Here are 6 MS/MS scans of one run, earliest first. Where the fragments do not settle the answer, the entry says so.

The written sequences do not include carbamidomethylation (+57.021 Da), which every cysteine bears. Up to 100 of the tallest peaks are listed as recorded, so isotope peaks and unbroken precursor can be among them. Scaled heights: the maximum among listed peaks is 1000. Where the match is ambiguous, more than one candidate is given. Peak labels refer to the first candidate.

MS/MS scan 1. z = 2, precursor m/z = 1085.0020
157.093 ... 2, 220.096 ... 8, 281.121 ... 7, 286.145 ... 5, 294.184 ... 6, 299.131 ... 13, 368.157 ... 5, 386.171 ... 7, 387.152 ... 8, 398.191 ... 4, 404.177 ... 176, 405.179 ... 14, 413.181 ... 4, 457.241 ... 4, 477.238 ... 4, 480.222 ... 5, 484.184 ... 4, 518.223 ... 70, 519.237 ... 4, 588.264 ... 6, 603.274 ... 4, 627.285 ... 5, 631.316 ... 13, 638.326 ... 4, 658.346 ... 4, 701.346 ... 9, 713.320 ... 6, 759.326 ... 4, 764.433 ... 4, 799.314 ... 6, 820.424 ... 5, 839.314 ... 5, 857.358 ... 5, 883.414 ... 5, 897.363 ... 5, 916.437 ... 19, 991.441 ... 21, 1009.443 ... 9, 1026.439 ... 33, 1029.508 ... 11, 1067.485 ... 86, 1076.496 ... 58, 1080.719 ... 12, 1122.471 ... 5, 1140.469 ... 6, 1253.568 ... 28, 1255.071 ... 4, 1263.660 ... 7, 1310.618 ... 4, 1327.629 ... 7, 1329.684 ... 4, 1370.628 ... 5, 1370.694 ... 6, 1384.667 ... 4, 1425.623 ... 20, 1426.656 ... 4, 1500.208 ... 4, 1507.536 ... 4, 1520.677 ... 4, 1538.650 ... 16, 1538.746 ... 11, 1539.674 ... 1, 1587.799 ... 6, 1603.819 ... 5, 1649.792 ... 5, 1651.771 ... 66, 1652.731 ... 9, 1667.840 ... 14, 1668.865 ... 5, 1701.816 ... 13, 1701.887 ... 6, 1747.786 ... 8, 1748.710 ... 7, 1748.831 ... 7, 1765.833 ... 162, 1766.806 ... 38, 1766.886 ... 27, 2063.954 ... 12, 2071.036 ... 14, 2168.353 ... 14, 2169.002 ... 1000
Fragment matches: 220.10: y2 | 404.18: y4 | 518.22: y5 | 631.32: y6 | 916.44: y9 | 1029.51: y10 | 1370.69: y13 | 519.24: b4 | 799.31: b6 | 1026.44: b8 | 1140.47: b9 | 1253.57: b10 | 627.29: b10^2 | 1425.62: b12 | 713.32: b12^2 | 1651.77: b14 | 1765.83: b15 | 883.41: b15^2 | 2063.95: b18 | 386.17: y4-H2O | 387.15: y4-NH3 | 588.26: b5-H3PO4 | 701.35: b6-H3PO4 | 1122.47: b9-H2O | 1327.63: b12-H3PO4 | 1520.68: b13-H2O | 1667.84: b15-H3PO4 | 1747.79: b15-H2O | 1748.83: b15-NH3 | 1076.50: precursor-NH3^2 | 2169.00: precursor | 405.18: y4 iso1
Top hit: TM[+15.9949]RNS[+79.9663]LNLNLGDILNPSNS
Confidence in the match: 50%
Runners-up: T[+79.9663]M[+15.9949]RNSLNLNLGDILNPSNS (35%)

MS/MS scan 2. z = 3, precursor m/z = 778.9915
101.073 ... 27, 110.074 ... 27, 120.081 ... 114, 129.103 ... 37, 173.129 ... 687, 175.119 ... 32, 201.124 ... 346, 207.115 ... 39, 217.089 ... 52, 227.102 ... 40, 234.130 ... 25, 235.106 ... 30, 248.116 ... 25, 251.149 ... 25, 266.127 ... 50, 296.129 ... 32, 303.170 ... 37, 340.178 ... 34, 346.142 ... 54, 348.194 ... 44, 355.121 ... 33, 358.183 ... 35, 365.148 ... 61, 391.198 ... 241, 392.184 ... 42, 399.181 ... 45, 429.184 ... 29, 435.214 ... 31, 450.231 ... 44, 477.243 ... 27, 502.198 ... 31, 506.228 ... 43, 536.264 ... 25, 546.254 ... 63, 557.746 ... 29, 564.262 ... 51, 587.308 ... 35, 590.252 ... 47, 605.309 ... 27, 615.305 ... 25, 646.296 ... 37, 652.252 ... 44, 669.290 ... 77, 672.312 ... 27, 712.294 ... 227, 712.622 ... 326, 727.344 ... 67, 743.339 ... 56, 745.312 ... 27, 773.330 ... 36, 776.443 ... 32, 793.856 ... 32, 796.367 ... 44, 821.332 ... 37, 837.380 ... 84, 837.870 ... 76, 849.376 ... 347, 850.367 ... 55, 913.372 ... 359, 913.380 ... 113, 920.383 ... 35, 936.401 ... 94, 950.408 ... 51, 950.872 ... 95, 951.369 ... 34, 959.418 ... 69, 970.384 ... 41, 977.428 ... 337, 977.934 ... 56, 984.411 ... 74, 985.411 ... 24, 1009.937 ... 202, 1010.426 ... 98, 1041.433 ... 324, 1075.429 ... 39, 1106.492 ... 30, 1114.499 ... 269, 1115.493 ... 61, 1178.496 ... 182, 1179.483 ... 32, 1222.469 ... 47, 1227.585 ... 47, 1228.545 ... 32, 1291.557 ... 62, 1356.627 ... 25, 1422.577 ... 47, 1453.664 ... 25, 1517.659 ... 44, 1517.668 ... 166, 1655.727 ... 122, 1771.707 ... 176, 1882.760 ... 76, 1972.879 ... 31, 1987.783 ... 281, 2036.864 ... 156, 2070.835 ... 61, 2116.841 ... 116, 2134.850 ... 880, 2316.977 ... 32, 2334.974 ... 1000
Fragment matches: 175.12: y1 | 391.20: y3 | 506.23: y4 | 669.29: y5 | 913.37: y7 | 984.41: y8 | 1041.43: y9 | 1178.50: y10 | 1291.56: y11 | 646.30: y11^2 | 1517.67: y13 | 1771.71: y15 | 950.87: y16^2 | 1987.78: y17 | 2134.85: y18 | 745.31: y19^3 | 201.12: b2 | 348.19: b3 | 564.26: b5 | 1422.58: b13 | 652.25: y5-NH3 | 849.38: y7-CH4SO | 1114.50: y10-CH4SO | 1227.59: y11-CH4SO | 1356.63: y12-CH4SO | 793.86: y14-H3PO4^2 | 837.38: y15-H3PO4^2 | 1882.76: y16-H2O | 2036.86: y18-H3PO4 | 2116.84: y18-H2O | 546.25: b5-H2O | 173.13: a2 | 773.33: precursor-NH3^3 | 2334.97: precursor | 207.12: int. FS-CO | 227.10: int. PE | 235.11: int. FS | 251.15: int. LH | 266.13: int. HGA | 605.31: int. PELHGA | 110.07: H immonium | 120.08: F immonium | 951.37: y16^2 iso1 | 985.41: y8 iso1 | 1115.49: y10-CH4SO iso1
Top hit: TVFSESS[+79.9663]PELHGAPM[+15.9949]YDSER
Confidence in the match: 95%
Runners-up: -
Elemental formula: C96H144N25O39PS
Mass error: +0.6 ppm

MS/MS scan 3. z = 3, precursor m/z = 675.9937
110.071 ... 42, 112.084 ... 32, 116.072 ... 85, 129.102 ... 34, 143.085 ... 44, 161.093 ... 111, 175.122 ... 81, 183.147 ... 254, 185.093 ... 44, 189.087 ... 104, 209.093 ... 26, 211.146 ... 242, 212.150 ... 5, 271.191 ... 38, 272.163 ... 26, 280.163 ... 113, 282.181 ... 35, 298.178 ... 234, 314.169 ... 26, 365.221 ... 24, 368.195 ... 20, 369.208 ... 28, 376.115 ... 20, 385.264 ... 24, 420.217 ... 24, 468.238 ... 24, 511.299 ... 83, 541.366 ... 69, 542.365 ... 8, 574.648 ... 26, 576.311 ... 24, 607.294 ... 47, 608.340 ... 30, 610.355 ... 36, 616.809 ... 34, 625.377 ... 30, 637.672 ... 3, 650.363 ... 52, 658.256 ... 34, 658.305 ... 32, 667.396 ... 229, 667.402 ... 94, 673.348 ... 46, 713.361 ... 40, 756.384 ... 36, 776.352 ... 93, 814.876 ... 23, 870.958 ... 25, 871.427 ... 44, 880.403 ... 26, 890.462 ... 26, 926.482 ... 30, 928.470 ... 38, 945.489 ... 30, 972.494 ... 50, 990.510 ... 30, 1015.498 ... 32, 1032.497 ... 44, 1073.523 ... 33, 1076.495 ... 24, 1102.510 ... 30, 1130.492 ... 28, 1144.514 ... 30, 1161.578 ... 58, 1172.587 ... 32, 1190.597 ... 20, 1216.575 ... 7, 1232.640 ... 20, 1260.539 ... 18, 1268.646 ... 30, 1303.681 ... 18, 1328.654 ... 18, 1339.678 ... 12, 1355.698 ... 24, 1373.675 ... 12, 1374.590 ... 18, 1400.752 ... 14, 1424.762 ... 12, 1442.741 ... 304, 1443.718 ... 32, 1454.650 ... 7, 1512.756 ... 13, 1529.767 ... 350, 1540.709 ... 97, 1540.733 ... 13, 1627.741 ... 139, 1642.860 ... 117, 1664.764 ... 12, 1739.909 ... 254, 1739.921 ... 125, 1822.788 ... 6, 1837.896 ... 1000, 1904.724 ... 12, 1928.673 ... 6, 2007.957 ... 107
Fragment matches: 175.12: y1 | 541.37: y4 | 880.40: y7 | 1130.49: y9 | 1540.71: y13 | 1627.74: y14 | 1837.90: y16 | 189.09: b2 | 667.40: y6-H3PO4 | 945.49: y8-H3PO4 | 1161.58: y10-H3PO4 | 616.81: y11-H3PO4^2 | 673.35: y12-H3PO4^2 | 1442.74: y13-H3PO4 | 1529.77: y14-H3PO4 | 1642.86: y15-H3PO4 | 1739.91: y16-H3PO4 | 468.24: b5-H2O | 161.09: a2 | 185.09: int. SP | 211.15: int. PL | 280.16: int. PLS-H2O | 282.18: int. PLA | 298.18: int. PLS | 314.17: int. LAE | 212.15: int. PL iso1 | 542.37: y4 iso1
Top hit: STPLSPLAESYDGS[+79.9663]PLRR
Confidence in the match: 99%
Runners-up: -
Elemental formula: C84H137N24O32P
Mass error: +1.2 ppm

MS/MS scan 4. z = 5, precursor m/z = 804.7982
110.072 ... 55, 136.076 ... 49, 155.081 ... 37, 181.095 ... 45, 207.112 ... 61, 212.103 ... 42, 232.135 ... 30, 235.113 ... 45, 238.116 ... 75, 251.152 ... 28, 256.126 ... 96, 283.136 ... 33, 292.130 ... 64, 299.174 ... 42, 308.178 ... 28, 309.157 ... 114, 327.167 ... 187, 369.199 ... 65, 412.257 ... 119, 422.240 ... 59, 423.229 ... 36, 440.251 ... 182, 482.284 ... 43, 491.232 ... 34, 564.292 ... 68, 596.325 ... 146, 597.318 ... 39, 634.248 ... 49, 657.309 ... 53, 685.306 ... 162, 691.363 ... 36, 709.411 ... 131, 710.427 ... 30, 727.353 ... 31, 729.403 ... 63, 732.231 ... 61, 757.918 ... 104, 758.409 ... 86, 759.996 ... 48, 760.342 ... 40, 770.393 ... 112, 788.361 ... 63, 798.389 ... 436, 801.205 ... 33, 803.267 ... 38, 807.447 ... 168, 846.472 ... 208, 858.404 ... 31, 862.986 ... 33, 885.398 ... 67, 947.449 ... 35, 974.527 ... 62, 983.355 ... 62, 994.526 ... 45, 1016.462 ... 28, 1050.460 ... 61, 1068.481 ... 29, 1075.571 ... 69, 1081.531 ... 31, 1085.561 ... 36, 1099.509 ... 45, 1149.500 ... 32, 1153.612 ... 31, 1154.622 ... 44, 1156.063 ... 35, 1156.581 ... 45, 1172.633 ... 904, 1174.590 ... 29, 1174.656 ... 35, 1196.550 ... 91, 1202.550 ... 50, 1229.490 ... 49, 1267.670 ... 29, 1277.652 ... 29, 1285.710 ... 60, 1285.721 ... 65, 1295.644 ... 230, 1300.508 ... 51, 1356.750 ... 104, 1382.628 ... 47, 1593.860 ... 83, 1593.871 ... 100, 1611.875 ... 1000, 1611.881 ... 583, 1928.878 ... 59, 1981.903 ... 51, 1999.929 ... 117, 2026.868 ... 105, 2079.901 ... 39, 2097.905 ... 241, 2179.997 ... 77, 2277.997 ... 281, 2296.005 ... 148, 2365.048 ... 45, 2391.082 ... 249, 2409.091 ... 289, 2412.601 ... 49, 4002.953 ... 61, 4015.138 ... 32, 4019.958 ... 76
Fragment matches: 369.20: y3 | 482.28: y4 | 596.33: y5 | 709.41: y6 | 846.47: y7 | 974.53: y8 | 1075.57: y9 | 1172.63: y10 | 1285.71: y11 | 1356.75: y12 | 729.40: y13^2 | 757.92: y14^2 | 1611.88: y15 | 862.99: y16^2 | 292.13: b3 | 491.23: b5 | 685.31: b7 | 798.39: b8 | 994.53: b10 | 1081.53: b11 | 1295.64: b13 | 2026.87: b20 | 2097.91: b21 | 2296.01: b23 | 2409.09: b24 | 1154.62: y10-H2O | 1593.86: y15-H2O | 1928.88: b20-H3PO4 | 1999.93: b21-H3PO4 | 2079.90: b21-H2O | 2278.00: b23-H2O | 1099.51: b23-H3PO4^2 | 2391.08: b24-H2O | 1156.06: b24-H3PO4^2 | 207.11: a2 | 657.31: a7 | 770.39: a8 | 801.21: precursor-H2O^5 | 4019.96: precursor | 155.08: int. PG | 251.15: int. HL | 309.16: int. PTQ-H2O | 327.17: int. PTQ | 440.25: int. LPTQ | 110.07: H immonium | 136.08: Y immonium
Top hit: AYGAQGHLPVSDVPHGS[+79.9663]GTDAPTIPGTALPTQHLNLHGR
Confidence in the match: 65%
Runners-up: AYGAQGHLPVSDVPHGSGT[+79.9663]DAPTIPGTALPTQHLNLHGR (30%)

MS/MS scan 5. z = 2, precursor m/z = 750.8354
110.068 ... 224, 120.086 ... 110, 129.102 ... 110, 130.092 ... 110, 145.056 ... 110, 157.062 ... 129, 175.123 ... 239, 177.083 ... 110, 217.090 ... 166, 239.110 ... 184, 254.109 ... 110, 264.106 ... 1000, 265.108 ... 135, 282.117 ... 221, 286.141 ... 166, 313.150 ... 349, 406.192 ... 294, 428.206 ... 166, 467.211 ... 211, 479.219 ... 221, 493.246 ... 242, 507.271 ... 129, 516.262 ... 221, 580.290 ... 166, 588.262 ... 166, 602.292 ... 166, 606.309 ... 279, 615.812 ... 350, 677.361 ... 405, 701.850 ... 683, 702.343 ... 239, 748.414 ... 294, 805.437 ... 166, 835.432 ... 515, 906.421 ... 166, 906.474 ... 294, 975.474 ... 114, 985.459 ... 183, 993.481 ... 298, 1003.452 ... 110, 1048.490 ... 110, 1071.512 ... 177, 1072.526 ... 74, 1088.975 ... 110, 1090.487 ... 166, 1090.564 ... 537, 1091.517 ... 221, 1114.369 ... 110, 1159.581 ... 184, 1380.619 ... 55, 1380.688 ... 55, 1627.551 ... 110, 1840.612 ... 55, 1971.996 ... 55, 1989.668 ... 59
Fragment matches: 175.12: y1 | 493.25: y5 | 606.31: y6 | 677.36: y7 | 748.41: y8 | 835.43: y9 | 906.47: y10 | 993.48: y11 | 1090.56: y12 | 975.47: y11-H2O | 1159.58: y13-H3PO4 | 580.29: y13-H3PO4^2 | 615.81: y14-H3PO4^2 | 313.15: b4-H3PO4 | 701.85: precursor-H3PO4^2
Top hit: TAAS[+79.9663]PSASAALSSSGR
Confidence in the match: 99%
Runners-up: -
Elemental formula: C56H98N19O27P
Mass error: -3.6 ppm

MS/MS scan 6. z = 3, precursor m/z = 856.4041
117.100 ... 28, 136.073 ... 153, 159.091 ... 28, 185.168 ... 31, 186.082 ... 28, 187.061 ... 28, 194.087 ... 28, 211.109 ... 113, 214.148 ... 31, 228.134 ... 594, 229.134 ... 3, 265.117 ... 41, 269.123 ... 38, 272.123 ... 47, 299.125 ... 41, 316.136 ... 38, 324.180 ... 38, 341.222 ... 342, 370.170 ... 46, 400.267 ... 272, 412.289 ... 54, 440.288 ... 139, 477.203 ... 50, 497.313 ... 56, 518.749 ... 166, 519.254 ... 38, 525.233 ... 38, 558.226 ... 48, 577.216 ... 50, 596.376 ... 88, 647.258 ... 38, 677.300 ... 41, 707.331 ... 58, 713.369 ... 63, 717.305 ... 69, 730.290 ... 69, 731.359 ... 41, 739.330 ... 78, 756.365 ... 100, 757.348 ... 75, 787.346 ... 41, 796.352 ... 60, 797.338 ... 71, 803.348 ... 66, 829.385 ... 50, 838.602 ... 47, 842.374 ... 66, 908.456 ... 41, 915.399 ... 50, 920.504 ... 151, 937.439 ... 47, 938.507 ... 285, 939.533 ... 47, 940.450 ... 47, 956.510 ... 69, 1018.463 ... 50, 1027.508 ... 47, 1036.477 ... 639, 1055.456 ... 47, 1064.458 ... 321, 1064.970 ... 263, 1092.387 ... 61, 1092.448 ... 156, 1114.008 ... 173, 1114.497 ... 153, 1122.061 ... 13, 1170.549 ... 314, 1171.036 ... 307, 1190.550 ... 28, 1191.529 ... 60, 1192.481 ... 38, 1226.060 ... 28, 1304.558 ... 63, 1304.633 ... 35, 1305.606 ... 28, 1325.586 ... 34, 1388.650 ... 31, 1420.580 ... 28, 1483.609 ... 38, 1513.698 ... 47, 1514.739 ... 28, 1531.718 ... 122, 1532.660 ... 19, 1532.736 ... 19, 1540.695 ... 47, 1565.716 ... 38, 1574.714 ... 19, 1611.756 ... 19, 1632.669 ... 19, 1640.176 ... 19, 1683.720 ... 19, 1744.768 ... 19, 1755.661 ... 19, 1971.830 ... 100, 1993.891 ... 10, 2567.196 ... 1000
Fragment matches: 400.27: y3 | 842.37: y7 | 1036.48: y9 | 518.75: y9^2 | 1325.59: y12 | 1540.70: y15 | 1971.83: y20 | 1064.46: y22^2 | 1114.01: y23^2 | 1170.55: y24^2 | 228.13: b2 | 341.22: b3 | 440.29: b4 | 497.31: b5 | 596.38: b6 | 956.51: b10 | 1531.72: b17 | 1018.46: y9-H2O | 797.34: y16-H2O^2 | 937.44: y20-H3PO4^2 | 1055.46: y22-H2O^2 | 1226.06: y25-NH3^2 | 211.11: b2-NH3 | 938.51: b10-H2O | 1513.70: b17-H2O | 1611.76: b18-NH3 | 2567.20: precursor | 272.12: int. GVD | 229.13: b2 iso1 | 519.25: y9^2 iso1
Top hit: VQLVGVDSSAAGSASSDPPSSST[+79.9663]PRK
Confidence in the match: 60%
Runners-up: VQLVGVDSSAAGSASSDPPSSS[+79.9663]TPRK (15%); VQLVGVDSSAAGSASSDPPSS[+79.9663]STPRK (10%); VQLVGVDSSAAGSASSDPPS[+79.9663]SSTPRK (5%)

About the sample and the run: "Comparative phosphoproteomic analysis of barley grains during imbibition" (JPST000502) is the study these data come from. The sample: organism: Hordeum vulgare; strain: Golden Promise; material: embryo; extract: phosphopeptide enrichment (HAMMOC, titania). Digestion protease: trypsin. Instrument = TripleTOF 5600.